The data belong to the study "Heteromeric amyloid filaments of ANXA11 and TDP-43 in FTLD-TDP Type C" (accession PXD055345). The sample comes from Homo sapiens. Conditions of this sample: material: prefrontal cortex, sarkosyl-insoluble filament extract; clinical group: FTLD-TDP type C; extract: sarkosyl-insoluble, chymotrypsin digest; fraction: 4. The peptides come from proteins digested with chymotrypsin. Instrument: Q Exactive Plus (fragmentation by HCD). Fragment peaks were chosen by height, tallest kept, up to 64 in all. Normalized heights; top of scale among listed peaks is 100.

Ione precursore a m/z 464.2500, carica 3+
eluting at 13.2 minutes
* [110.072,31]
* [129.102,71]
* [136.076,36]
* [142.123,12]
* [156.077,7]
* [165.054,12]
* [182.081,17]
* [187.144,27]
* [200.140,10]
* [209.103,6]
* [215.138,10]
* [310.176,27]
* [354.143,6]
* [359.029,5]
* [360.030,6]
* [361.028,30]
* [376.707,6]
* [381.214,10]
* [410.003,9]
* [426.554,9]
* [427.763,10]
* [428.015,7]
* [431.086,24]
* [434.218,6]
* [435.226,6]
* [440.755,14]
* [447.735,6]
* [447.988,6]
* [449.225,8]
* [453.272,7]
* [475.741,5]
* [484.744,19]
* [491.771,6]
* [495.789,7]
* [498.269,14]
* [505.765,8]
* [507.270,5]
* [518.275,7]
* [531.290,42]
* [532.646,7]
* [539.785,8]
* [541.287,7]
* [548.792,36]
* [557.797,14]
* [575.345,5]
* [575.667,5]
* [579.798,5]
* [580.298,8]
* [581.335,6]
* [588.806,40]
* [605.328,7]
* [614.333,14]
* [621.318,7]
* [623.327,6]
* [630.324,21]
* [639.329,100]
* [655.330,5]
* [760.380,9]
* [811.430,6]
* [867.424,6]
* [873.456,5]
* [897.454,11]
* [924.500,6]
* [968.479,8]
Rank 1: ITDHIRHHAKY
ID confidence: high, 99%
Other candidates: n/a
Elemental formula: C62H95N21O16 | Theoretical neutral mass: 1389.7266 Da | Precursor mass error: +1.2 ppm | Intensity explained: 50% | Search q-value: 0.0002 | Protein: S-formylglutathione hydrolase (ESD, P10768) | Protein positions: 269-279 | Neutral mass: 1389.728 Da | Stretches of unproven order: none
Annotation: {"110.072": "H immonium", "136.076": "Y immonium", "182.081": "y1", "187.144": "a2", "200.140": "internal AK", "209.103": "internal HA", "215.138": "b2", "310.176": "y2", "354.143": "internal TDH", "381.214": "y3", "426.554": "y10 3+", "505.765": "b8 2+", "518.275": "y4", "531.290": "y8 2+", "541.287": "b9 2+", "579.798": "y9-H2O 2+", "580.298": "b5", "588.806": "y9 2+", "605.328": "b10 2+", "630.324": "y10-H2O 2+", "639.329": "y10 2+", "655.330": "y5", "811.430": "y6", "873.456": "b7", "924.500": "y7"}